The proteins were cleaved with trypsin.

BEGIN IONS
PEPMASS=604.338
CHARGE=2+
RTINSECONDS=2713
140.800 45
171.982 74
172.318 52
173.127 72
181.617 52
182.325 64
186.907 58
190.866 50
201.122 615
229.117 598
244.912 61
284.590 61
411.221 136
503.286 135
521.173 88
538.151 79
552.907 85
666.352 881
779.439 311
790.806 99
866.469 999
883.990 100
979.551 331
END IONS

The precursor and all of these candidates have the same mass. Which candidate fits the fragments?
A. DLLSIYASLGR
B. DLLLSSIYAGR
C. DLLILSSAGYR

A. Matched b and y ions stand at 6 for A, 4 for B and 3 for C.

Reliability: 0.99
Annotated peaks: 201.122 a2; 229.117 b2; 411.221 b4-H2O; 503.286 y5; 666.352 y6; 779.439 y7; 866.469 y8; 979.551 y9